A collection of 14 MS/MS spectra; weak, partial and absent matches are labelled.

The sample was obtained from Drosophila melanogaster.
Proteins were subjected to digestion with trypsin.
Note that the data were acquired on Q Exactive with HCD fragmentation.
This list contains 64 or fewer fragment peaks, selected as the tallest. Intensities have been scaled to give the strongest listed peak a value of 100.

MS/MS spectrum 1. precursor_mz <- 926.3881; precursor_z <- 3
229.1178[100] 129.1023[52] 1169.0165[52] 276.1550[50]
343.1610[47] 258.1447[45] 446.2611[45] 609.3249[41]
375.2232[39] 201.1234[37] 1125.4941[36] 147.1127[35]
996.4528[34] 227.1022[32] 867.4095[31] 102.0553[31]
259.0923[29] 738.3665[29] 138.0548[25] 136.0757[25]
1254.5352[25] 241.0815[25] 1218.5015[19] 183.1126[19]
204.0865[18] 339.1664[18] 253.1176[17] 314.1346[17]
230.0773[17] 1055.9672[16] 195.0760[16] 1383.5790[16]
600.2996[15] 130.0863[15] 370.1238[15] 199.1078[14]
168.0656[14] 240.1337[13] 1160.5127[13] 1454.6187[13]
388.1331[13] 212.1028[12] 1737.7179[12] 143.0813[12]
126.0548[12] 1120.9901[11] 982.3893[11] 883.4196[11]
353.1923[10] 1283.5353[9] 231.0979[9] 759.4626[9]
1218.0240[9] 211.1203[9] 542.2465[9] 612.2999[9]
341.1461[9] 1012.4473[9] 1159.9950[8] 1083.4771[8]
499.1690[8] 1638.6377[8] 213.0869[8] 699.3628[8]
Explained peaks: 147.11 is y1 +K, 276.16 is y2 +E, 375.22 is y3 +V, 446.26 is y4 +A, 609.32 is y5 +Y, 738.37 is y6 +E, 867.41 is y7 +E, 996.45 is y8 +E, 1125.49 is y9 +E, 1254.54 is y10 +E, 1383.58 is y11 +E, 1454.62 is y12 +A, 229.12 is b2 +ID, 343.16 is b3 +N, 129.10 is y1-H2O, 130.09 is y1-NH3, 258.14 is y2-H2O, 1737.72 is y15-H3PO4, 1012.45 is y18-H3PO4²⁺, 1055.97 is y19-H3PO4²⁺, 1169.02 is y21-H3PO4²⁺, 201.12 is a2, 199.11 is internal PE-CO, 212.10 is internal NP, 227.10 is internal PE, 230.08 is internal DN, 231.10 is internal EE-CO, 241.08 is internal EE-H2O, 259.09 is internal EE, 314.13 is internal PES, 341.15 is internal NPE, 370.12 is internal EEE-H2O, 388.13 is internal EEE, 600.30 is internal PESSAK, 102.06 is immonium E, 136.08 is immonium Y
Potential peptides:
1) IDNPESSAKVS(+79.97)DAEEEEEEYAVEK (0.65)
2) IDNPESS(+79.97)AKVSDAEEEEEEYAVEK (0.25)

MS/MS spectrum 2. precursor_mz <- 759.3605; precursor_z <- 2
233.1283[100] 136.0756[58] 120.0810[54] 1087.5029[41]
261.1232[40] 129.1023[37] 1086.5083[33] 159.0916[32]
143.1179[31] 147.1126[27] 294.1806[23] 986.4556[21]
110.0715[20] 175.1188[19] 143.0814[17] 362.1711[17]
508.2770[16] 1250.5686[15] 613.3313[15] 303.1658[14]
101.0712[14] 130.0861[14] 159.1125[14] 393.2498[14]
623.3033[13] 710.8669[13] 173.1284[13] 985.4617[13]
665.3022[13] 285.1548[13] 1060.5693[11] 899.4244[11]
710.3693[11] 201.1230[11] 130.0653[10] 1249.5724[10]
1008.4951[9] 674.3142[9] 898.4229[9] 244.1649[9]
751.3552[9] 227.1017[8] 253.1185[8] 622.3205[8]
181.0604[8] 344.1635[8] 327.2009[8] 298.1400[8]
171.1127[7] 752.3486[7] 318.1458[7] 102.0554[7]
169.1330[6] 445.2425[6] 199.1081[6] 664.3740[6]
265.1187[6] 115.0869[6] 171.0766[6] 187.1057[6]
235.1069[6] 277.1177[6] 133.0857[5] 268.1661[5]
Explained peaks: 147.11 is y1 +K, 294.18 is y2 +F, 393.25 is y3 +V, 508.28 is y4 +D, 623.30 is y5 +N(+0.98), 752.35 is y6 +E, 899.42 is y7 +F, 986.46 is y8 +S, 1087.50 is y9 +T, 1250.57 is y10 +Y, 674.31 is y11²⁺ +P, 171.11 is b2 +GL, 268.17 is b3 +P, 129.10 is y1-H2O, 130.09 is y1-NH3, 665.30 is y11-H2O²⁺, 143.12 is a2, 344.16 is internal PYT-H2O, 362.17 is internal PYT, 102.06 is immonium E, 120.08 is immonium F, 136.08 is immonium Y
Potential peptides:
1) GLPYTSFEN(+0.98)DVFK (0.98)
Formula: C71H100N14O23; Precursor error: -1.4 ppm; Intensity explained: 44%; Backbone bonds with an ion: 11 of 12

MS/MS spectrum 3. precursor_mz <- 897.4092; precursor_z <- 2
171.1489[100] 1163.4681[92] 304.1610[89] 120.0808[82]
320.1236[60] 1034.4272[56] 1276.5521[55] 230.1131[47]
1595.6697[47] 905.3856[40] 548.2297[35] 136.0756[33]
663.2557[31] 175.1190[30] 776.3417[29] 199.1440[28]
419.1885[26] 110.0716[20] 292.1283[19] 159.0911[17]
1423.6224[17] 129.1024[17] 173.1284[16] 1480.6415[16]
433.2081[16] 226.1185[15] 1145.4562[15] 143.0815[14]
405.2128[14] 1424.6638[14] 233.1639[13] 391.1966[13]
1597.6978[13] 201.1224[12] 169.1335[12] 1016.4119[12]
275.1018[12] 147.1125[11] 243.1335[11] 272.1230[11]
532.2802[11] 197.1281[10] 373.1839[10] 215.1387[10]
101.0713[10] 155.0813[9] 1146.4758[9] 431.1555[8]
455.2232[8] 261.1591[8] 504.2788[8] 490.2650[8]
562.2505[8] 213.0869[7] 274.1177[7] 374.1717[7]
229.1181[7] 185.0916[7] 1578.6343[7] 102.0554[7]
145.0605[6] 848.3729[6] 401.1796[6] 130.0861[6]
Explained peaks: 175.12 is y1 +R, 304.16 is y2 +E, 419.19 is y3 +D, 548.23 is y4 +E, 663.26 is y5 +D, 776.34 is y6 +L, 905.39 is y7 +E, 1034.43 is y8 +E, 1163.47 is y9 +E, 1276.55 is y10 +L, 1423.62 is y11 +F, 1480.64 is y12 +G, 1595.67 is y13 +N(+0.98), 199.14 is b2 +VV, 401.18 is y3-H2O, 1016.41 is y8-H2O, 1145.46 is y9-H2O, 1578.63 is y13-NH3, 171.15 is a2, 201.12 is internal LD-CO, 215.14 is internal LE-CO, 229.12 is internal LD, 233.16 is internal FL-CO, 243.13 is internal LE, 261.16 is internal FL, 272.12 is internal VN(+0.98)G, 320.12 is internal N(+0.98)GF, 433.21 is internal N(+0.98)GFL, 102.06 is immonium E, 120.08 is immonium F
Potential peptides:
1) VVN(+0.98)GFLEEELDEDER (0.99)
Formula: C76H116N18O32; Precursor error: +2.0 ppm; Intensity explained: 69%; Backbone bonds with an ion: 13 of 14

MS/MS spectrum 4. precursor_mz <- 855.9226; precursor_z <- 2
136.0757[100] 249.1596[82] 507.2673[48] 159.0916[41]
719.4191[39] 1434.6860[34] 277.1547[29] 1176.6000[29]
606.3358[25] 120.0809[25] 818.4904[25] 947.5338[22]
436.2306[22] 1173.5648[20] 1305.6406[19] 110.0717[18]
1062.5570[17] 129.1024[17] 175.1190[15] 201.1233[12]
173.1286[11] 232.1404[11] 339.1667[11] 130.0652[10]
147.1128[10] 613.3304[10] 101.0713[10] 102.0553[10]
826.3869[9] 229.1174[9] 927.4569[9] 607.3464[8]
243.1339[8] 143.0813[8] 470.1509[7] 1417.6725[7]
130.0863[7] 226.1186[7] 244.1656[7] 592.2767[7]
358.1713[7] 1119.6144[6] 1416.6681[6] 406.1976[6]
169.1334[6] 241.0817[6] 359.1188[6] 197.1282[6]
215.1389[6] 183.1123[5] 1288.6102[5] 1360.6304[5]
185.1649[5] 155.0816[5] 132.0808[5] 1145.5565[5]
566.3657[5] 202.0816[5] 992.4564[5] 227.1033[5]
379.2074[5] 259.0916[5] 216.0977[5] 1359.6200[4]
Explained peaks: 175.12 is y1 +R, 232.14 is y2 +G, 379.21 is y3 +F, 436.23 is y4 +G, 507.27 is y5 +A, 606.34 is y6 +V, 719.42 is y7 +L, 818.49 is y8 +V, 947.53 is y9 +E, 1062.56 is y10 +D, 1176.60 is y11 +N, 1305.64 is y12 +E, 1434.69 is y13 +E, 277.15 is b2 +YI, 406.20 is b3 +E, 1288.61 is y12-NH3, 1416.67 is y13-H2O, 249.16 is a2, 201.12 is internal EV-CO, 215.14 is internal IE-CO, 229.12 is internal EV, 241.08 is internal EE-H2O, 243.13 is internal IE, 259.09 is internal EE, 359.12 is internal END, 102.06 is immonium E, 120.08 is immonium F, 136.08 is immonium Y, 1417.67 is y13-H2O M+1
Potential peptides:
1) YIEENDEVLVAGFGR (0.99)
Formula: C76H115N19O26; Precursor error: +2.7 ppm; Intensity explained: 67%; Backbone bonds with an ion: 13 of 14

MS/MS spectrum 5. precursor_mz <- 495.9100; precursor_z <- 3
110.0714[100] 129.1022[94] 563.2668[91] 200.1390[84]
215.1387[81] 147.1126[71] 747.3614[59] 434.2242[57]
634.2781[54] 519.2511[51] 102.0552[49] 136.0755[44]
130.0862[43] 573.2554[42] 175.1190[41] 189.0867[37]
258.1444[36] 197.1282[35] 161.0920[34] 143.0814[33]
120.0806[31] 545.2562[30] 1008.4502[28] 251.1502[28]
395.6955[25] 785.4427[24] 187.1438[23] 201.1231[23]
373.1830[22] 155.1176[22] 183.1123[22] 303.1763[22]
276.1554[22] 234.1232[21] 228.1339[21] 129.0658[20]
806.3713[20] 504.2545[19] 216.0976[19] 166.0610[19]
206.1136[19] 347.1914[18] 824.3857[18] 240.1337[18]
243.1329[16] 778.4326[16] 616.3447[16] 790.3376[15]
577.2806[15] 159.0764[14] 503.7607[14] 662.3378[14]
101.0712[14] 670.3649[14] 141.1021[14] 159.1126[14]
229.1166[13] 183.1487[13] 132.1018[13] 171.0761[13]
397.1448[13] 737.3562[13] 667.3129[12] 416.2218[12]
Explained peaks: no assignments
Potential peptides: no reliable match

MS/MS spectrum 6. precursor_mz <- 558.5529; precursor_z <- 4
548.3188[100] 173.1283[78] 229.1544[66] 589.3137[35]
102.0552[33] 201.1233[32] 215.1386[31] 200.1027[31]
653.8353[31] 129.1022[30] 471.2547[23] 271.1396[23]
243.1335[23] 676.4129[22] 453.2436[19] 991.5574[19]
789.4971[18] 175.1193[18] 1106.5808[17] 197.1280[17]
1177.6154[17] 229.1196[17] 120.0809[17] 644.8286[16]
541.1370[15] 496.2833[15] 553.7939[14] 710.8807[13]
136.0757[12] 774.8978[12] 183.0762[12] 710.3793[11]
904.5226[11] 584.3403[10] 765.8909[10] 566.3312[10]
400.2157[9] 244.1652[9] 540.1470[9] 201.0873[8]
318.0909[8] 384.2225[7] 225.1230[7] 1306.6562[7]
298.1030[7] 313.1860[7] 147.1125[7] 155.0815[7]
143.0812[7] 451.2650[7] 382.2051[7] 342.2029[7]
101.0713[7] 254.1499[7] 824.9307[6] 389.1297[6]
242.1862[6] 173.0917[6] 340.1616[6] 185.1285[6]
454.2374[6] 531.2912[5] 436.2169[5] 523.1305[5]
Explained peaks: 175.12 is y1 +R, 451.27 is y3 +YL, 548.32 is y4 +P, 676.41 is y5 +K, 789.50 is y6 +L, 904.52 is y7 +D, 991.56 is y8 +S, 496.28 is y8²⁺, 1106.58 is y9 +N(+0.98), 553.79 is y9²⁺, 1177.62 is y10 +A, 589.31 is y10²⁺, 1306.66 is y11 +E, 653.84 is y11²⁺, 710.38 is y12²⁺ +L, 774.90 is y13²⁺ +E, 201.12 is b2 +SI, 400.22 is b4 +AQ, 471.25 is b5 +A, 584.34 is b6 +L, 531.29 is y4-NH3, 644.83 is y11-H2O²⁺, 765.89 is y13-H2O²⁺, 254.15 is b3-H2O, 382.21 is b4-H2O, 453.24 is b5-H2O, 566.33 is b6-H2O, 173.13 is a2, 244.17 is a3, 173.09 is internal EA-CO, 183.08 is internal EA-H2O, 185.13 is internal IA, 200.10 is internal AQ, 201.09 is internal EA, 215.14 is internal EL-CO, 225.12 is internal EL-H2O, 229.12 is internal VE, 242.19 is internal LK, 243.13 is internal EL, 271.14 is internal AQA, 313.19 is internal IAQ, 318.09 is internal N(+0.98)SD, 342.20 is internal LVE, 384.22 is internal IAQA, 389.13 is internal AN(+0.98)SD, 101.07 is immonium Q, 102.06 is immonium E, 136.08 is immonium Y, 710.88 is y12²⁺ M+1
Potential peptides:
1) SIAQALVELEAN(+0.98)SDLKPYLR (0.99)
Formula: C99H163N25O33; Precursor error: -0.9 ppm; Intensity explained: 80%; Backbone bonds with an ion: 16 of 19

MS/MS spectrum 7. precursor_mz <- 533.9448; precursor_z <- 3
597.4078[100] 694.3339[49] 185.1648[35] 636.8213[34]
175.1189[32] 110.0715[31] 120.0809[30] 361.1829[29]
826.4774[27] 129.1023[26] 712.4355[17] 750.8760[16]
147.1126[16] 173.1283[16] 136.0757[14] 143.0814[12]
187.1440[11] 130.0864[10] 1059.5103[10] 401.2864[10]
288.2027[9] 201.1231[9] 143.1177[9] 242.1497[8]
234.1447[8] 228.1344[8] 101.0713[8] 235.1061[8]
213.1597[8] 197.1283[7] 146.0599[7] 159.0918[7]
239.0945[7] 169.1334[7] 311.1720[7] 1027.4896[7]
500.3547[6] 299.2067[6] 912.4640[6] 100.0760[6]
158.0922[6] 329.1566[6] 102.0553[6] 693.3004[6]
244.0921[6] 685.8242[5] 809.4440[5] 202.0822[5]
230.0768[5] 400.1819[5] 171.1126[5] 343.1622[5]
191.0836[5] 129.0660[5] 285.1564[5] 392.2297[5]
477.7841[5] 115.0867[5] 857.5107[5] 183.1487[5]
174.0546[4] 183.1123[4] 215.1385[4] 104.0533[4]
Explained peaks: 175.12 is y1 +R, 361.18 is y3 +GE, 1059.51 is y9, 636.82 is y11²⁺ +GR, 694.33 is y12²⁺ +N(+0.98), 750.88 is y13²⁺ +L, 213.16 is b2 +VL, 158.09 is y1-NH3, 685.82 is y12-NH3²⁺, 311.17 is b6-NH3²⁺, 185.16 is a2, 329.16 is internal N(+0.98)GR, 102.06 is immonium E, 104.05 is immonium M
Potential peptides:
1) VLN(+0.98)GRPELMIDGER (0.45)

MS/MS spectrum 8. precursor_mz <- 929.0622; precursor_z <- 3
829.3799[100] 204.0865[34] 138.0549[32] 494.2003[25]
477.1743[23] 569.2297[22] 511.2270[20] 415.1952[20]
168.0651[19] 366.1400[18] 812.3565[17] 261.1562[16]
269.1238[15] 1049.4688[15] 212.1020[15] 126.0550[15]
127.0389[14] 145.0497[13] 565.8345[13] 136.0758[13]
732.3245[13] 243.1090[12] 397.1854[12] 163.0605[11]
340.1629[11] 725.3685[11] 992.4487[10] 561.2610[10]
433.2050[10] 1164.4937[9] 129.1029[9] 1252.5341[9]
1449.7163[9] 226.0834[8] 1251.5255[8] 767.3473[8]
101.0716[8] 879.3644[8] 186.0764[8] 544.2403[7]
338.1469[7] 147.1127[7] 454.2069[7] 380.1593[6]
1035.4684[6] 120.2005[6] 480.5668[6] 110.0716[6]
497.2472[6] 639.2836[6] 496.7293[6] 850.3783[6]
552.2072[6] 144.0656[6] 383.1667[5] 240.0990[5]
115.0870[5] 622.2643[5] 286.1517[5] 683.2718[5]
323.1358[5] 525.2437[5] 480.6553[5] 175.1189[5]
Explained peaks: 147.11 is y1 +K, 261.16 is y2 +N, 433.21 is y4 +GD, 561.26 is y5 +Q, 732.32 is y7 +GN, 829.38 is y8 +P, 415.20 is y8²⁺, 992.45 is y9 +Y, 496.73 is y9²⁺, 1049.47 is y10 +G, 525.24 is y10²⁺, 1164.49 is y11 +N(+0.98), 1251.53 is y12 +S, 269.12 is b4, 383.17 is b5 +N, 511.23 is b6 +Q, 850.38 is b9 +PNQ, 1035.47 is b11 +NA, 129.10 is y1-H2O, 544.24 is y5-NH3, 812.36 is y8-NH3, 366.14 is b5-NH3, 494.20 is b6-NH3, 212.10 is internal PN, 243.11 is internal NQ, 340.16 is internal PNQ, 397.19 is internal GPNQ, 454.21 is internal NQPN, 569.23 is internal PGNQGD, 639.28 is internal PNQNAN, 101.07 is immonium Q, 136.08 is immonium Y, 1252.53 is y12 M+1
Potential peptides:
1) GGGPNQPNQNANQEQSN(+0.98)GYPGNQGDNK (0.90)
Formula: C110H165N39O47; Precursor error: -2.6 ppm; Intensity explained: 60%; Backbone bonds with an ion: 15 of 26

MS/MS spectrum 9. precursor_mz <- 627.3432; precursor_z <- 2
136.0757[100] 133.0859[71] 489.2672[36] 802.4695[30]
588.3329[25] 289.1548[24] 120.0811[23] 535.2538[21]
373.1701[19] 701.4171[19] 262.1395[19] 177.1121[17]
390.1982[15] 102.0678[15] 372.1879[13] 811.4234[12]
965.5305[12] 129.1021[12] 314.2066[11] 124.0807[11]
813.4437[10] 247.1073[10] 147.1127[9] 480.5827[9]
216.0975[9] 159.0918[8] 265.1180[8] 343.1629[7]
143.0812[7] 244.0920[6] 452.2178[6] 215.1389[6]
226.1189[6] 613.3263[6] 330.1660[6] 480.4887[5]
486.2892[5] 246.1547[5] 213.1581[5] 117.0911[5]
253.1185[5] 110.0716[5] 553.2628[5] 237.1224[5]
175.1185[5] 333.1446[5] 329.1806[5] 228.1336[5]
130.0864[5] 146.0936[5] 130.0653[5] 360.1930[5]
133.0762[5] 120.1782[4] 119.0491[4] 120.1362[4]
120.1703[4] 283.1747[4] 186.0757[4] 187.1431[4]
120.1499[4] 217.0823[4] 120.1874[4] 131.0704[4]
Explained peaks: 147.11 is y1 +K, 262.14 is y2 +D, 390.20 is y3 +Q, 489.27 is y4 +V, 588.33 is y5 +V, 701.42 is y6 +L, 802.47 is y7 +T, 965.53 is y8 +Y, 289.15 is b2 +(+27.99)-FL, 452.22 is b3 +Y, 553.26 is b4 +T, 129.10 is y1-H2O, 130.09 is y1-NH3, 372.19 is y3-H2O, 373.17 is y3-NH3, 535.25 is b4-H2O, 187.14 is internal TL-CO, 213.16 is internal LV, 215.14 is internal TL, 216.10 is internal QD-CO, 228.13 is internal VQ, 237.12 is internal YT-CO, 244.09 is internal QD, 247.11 is internal YT-H2O, 265.12 is internal YT, 314.21 is internal TLV, 343.16 is internal VQD, 120.08 is immonium F, 136.08 is immonium Y
Potential peptides:
1) (+27.99)-FLYTLVVQDK (0.85)
Formula: C60H92N12O17; Precursor error: +1.2 ppm; Intensity explained: 62%; Backbone bonds with an ion: 8 of 9

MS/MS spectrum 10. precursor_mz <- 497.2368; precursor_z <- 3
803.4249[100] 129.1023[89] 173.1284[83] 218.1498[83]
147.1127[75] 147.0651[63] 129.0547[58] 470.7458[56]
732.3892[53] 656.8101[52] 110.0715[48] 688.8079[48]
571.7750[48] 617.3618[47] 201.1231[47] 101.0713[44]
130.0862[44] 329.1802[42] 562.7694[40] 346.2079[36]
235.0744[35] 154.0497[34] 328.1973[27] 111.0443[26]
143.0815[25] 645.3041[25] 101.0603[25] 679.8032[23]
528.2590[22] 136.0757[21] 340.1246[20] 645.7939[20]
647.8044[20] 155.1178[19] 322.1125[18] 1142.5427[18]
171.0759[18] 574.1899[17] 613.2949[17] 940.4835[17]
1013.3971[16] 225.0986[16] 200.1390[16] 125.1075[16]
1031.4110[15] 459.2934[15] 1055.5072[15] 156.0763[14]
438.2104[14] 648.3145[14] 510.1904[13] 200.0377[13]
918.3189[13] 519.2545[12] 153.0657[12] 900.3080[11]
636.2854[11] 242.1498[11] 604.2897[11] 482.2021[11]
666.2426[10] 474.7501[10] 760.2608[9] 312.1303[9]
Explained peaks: 147.11 is y1 +K, 218.15 is y2 +A, 346.21 is y3 +Q, 459.29 is y4 +I, 617.36 is y6 +GT, 732.39 is y7 +D, 803.42 is y8 +A, 940.48 is y9 +H, 470.75 is y9²⁺, 1055.51 is y10 +N(+0.98), 528.26 is y10²⁺, 1142.54 is y11 +S, 571.78 is y11²⁺, 688.81 is y13²⁺ +SM(+15.99), 201.12 is b2 +LS, 1031.41 is b10, 129.10 is y1-H2O, 130.09 is y1-NH3, 200.14 is y2-H2O, 328.20 is y3-H2O, 329.18 is y3-NH3, 519.25 is y10-H2O²⁺, 562.77 is y11-H2O²⁺, 636.29 is y12-H2O²⁺, 656.81 is y13-CH4SO²⁺, 679.80 is y13-H2O²⁺, 1013.40 is b10-H2O, 173.13 is a2, 235.07 is internal SM(+15.99), 242.15 is internal IQ, 322.11 is internal SN(+0.98)H-H2O, 340.12 is internal SN(+0.98)H, 101.07 is immonium Q, 110.07 is immonium H
Potential peptides:
1) LSM(+15.99)SN(+0.98)HADGTIQAK (0.99)
Formula: C60H100N18O24S; Precursor error: +0.5 ppm; Intensity explained: 69%; Backbone bonds with an ion: 12 of 13

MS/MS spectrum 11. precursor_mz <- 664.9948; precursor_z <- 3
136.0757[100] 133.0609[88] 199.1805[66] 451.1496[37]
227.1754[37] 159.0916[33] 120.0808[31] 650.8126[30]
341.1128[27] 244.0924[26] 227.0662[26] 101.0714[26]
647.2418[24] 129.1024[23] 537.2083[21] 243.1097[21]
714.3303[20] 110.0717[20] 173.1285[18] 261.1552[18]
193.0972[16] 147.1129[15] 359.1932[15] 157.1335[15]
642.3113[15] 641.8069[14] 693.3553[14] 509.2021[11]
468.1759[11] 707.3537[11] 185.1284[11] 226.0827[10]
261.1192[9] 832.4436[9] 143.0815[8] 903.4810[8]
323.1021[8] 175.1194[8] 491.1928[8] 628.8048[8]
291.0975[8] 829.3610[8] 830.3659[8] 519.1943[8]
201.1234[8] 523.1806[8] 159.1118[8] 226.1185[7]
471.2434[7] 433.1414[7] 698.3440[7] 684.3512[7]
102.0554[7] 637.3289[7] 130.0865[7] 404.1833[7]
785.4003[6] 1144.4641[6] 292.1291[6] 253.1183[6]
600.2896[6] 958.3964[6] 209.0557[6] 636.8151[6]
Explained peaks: 133.06 is y1 +N, 261.12 is y2 +Q, 693.36 is y6, 227.18 is b2 +LL, 471.24 is b4 +ED, 600.29 is b10²⁺, 650.81 is b11²⁺ +T, 707.35 is b12²⁺ +I, 785.40 is b14²⁺ +VG, 243.11 is y2-H2O, 244.09 is y2-NH3, 641.81 is b11-H2O²⁺, 698.34 is b12-H2O²⁺, 199.18 is a2, 292.13 is internal YQ, 101.07 is immonium Q, 102.06 is immonium E, 110.07 is immonium H, 136.08 is immonium Y, 642.31 is b11-H2O²⁺ M+1
Potential peptides:
1) LLEDYKNEHGTIVGYQN (0.99)
Formula: C88H133N23O30; Precursor error: +1.9 ppm; Intensity explained: 48%; Backbone bonds with an ion: 8 of 16

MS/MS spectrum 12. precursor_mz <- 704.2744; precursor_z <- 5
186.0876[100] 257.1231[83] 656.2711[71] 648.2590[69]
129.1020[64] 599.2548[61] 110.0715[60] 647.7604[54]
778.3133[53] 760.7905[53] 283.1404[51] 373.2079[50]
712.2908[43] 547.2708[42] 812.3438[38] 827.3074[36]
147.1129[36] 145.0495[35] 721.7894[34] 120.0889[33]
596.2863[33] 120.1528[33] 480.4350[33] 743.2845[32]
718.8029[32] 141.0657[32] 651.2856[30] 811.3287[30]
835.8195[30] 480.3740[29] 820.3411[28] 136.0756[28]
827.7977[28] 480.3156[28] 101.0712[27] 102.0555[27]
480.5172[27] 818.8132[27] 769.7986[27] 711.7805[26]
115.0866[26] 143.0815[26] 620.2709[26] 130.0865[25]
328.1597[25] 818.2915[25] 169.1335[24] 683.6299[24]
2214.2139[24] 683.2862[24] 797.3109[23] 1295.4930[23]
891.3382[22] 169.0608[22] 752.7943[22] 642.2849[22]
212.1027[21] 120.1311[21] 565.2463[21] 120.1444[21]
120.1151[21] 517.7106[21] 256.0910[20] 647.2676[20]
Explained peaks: 147.11 is y1 +K, 373.21 is y3 +PE, 547.27 is y5 +SS, 1295.49 is y11, 769.80 is y13²⁺ +EN, 827.31 is y14²⁺ +D, 186.09 is b2 +AN, 257.12 is b3 +A, 328.16 is b4 +A, 811.33 is b15²⁺, 129.10 is y1-H2O, 130.09 is y1-NH3, 599.25 is y11-H3PO4²⁺, 656.27 is y12-H3PO4²⁺, 760.79 is y13-H2O²⁺, 778.31 is y14-H3PO4²⁺, 818.29 is y14-H2O²⁺, 835.82 is y15-H3PO4²⁺, 169.06 is b2-NH3, 101.07 is immonium Q, 102.06 is immonium E, 110.07 is immonium H
Potential peptides:
1) ANAAPVEKHEDNDDDQDDENS(+79.97)GEEEHSSPEK (0.75)
2) ANAAPVEKHEDNDDDQDDENSGEEEHSS(+79.97)PEK (0.10)

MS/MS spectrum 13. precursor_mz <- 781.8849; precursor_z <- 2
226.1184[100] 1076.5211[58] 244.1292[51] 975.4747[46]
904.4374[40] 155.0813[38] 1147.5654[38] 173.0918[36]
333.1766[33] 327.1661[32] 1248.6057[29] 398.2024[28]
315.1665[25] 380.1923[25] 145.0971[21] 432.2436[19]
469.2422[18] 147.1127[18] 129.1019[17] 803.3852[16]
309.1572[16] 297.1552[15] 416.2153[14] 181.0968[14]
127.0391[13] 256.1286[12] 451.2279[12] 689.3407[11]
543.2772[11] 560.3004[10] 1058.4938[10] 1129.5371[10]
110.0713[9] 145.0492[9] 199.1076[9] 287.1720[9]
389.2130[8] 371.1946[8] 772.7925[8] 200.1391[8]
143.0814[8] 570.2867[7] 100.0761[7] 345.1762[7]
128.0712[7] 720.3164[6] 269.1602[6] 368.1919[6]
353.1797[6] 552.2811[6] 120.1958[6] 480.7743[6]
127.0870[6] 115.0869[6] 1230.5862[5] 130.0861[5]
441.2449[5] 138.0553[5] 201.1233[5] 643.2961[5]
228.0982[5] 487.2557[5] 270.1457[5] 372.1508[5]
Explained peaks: 147.11 is y1 +K, 333.18 is y3 +GE, 432.24 is y4 +V, 560.30 is y5 +Q, 689.34 is y6 +E, 803.39 is y7 +N, 904.44 is y8 +T, 975.47 is y9 +A, 1076.52 is y10 +T, 1147.57 is y11 +A, 1248.61 is y12 +T, 173.09 is b2 +AT, 244.13 is b3 +A, 315.17 is b4 +A, 416.22 is b5 +T, 487.26 is b6 +A, 1230.59 is b13, 129.10 is y1-H2O, 130.09 is y1-NH3, 543.28 is y5-NH3, 1129.54 is y11-H2O, 155.08 is b2-H2O, 226.12 is b3-H2O, 297.16 is b4-H2O, 398.20 is b5-H2O, 469.24 is b6-H2O, 570.29 is b7-H2O, 145.10 is a2, 287.17 is a4, 115.09 is internal AA-CO, 143.08 is internal AA, 345.18 is internal TAAT, 372.15 is internal NEQ
Potential peptides:
1) ATAATATATNEQVGEK (0.99)
Formula: C63H107N19O27; Precursor error: -2.0 ppm; Intensity explained: 73%; Backbone bonds with an ion: 13 of 15

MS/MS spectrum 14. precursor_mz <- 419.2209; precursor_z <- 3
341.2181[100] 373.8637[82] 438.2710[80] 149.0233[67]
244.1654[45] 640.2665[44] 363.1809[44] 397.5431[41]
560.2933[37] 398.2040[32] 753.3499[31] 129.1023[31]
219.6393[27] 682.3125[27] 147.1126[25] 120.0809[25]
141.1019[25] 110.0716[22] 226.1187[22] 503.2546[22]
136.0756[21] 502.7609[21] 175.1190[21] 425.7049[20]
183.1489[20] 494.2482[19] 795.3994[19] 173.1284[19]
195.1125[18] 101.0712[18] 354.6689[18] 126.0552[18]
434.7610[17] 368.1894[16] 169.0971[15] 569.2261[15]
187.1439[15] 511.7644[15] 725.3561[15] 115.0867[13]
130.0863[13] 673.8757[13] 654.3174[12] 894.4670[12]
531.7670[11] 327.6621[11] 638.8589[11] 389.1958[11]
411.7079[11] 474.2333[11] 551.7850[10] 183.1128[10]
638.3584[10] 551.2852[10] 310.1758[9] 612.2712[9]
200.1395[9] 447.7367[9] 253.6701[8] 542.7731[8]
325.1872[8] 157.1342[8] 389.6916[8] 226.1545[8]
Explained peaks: no assignments
Potential peptides: not identified